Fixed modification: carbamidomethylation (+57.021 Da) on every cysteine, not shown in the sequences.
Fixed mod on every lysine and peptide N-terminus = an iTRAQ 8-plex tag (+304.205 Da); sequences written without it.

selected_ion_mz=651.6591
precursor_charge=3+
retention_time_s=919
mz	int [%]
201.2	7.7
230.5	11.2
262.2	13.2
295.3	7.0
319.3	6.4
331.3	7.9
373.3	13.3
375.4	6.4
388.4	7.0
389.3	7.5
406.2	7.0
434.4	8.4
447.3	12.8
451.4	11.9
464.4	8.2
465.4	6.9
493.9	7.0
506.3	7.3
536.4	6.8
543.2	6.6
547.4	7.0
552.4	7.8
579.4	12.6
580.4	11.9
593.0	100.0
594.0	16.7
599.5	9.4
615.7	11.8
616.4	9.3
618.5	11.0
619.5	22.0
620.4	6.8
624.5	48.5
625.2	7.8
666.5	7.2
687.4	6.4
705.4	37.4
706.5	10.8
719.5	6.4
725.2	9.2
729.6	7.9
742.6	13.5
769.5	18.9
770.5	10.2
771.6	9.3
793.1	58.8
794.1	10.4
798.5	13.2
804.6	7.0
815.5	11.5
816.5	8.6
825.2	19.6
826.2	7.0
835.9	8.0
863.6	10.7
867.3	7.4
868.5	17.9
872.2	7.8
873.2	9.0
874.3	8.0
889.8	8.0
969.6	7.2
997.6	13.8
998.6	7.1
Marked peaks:
mz,ion
331.3,y2 +RR
295.3,y4 2+ +EE
815.5,y6 +PE
493.9,y8 2+ +GN
543.2,y9 2+ +V
593.0,y10 2+ +V
406.2,b1 +T
769.5,b4 +M(ox)TD
868.5,b5 +V
618.5,b9 2+
798.5,y6-NH3
770.5,b4 13C
Peptide: TM(ox)TDVVGNPEEERR (0.99)
Precursor mass error: -1.1 ppm; Protein: SWI/SNF related, matrix associated, actin dependent regulator of chromatin, subfamily d, member 1 (Smarcd1, D3ZBS9); Residues: 540-553; Neutral mass: 1951.955 Da; Residues whose order the peaks leave open: M2-D4, G7-N8

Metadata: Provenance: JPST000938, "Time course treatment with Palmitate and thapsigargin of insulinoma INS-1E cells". Origin (species): Rattus rattus. Proteins were cut into peptides with trypsin. Acquired on LTQ Orbitrap Velos with CID. Low-resolution MS/MS; allow 0.5 m/z on fragment masses.